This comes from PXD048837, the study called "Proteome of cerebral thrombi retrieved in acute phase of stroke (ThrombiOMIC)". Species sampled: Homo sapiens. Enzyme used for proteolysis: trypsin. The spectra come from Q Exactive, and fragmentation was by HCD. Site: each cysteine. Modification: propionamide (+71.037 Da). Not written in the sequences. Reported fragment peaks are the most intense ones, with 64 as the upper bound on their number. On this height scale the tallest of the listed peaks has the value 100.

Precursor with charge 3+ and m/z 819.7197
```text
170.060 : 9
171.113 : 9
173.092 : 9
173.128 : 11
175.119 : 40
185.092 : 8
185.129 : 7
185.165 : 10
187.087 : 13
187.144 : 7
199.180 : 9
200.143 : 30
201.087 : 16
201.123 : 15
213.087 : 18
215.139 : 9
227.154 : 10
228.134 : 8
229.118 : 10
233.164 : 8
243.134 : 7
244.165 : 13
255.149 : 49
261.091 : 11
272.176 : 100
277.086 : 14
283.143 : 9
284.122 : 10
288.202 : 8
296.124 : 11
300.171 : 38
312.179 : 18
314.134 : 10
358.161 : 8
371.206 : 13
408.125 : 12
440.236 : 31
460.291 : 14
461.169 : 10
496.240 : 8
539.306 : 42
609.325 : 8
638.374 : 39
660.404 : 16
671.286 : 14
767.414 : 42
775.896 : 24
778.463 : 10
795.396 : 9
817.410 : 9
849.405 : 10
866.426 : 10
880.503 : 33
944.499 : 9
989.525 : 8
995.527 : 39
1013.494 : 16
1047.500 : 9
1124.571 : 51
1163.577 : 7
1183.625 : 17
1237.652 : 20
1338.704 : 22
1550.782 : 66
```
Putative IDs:
#1 WLAEMEM[Oxidation]PDTLEDLEVVQHR (75%)
#2 WLAEM[Oxidation]EMPDTLEDLEVVQHR (25%)
These differ only in where the modification sits.
From protein: Spectrin beta chain, erythrocytic (SPTB, P11277)
Marked peaks, taking the likeliest candidate:
- 175.119: y1 +R
- 312.179: y2 +H
- 440.236: y3 +Q
- 539.306: y4 +V
- 638.374: y5 +V
- 767.414: y6 +E
- 880.503: y7 +L
- 995.527: y8 +D
- 1124.571: y9 +E
- 1237.652: y10 +L
- 1338.704: y11 +T
- 1550.782: y13 +PD
- 775.896: y13²⁺
- 849.405: y14²⁺ +M[Oxidation]
- 300.171: b2 +WL
- 371.206: b3 +A
- 817.410: y14-CH4SO²⁺
- 272.176: a2
- 173.092: int AE-CO
- 185.092: int PD-CO
- 185.129: int LA
- 187.144: int TL-CO
- 201.087: int AE
- 201.123: int DL-CO
- 213.087: int PD
- 215.139: int TL
- 228.134: int VQ
- 229.118: int DL
- 243.134: int LE
- 261.091: int EM
- 277.086: int EM[Oxidation]
- 296.124: int PDT-H2O
- 314.134: int PDT
- 358.161: int LED
- 408.125: int MEM[Oxidation]
- 461.169: int AEME
- 671.286: int PDTLED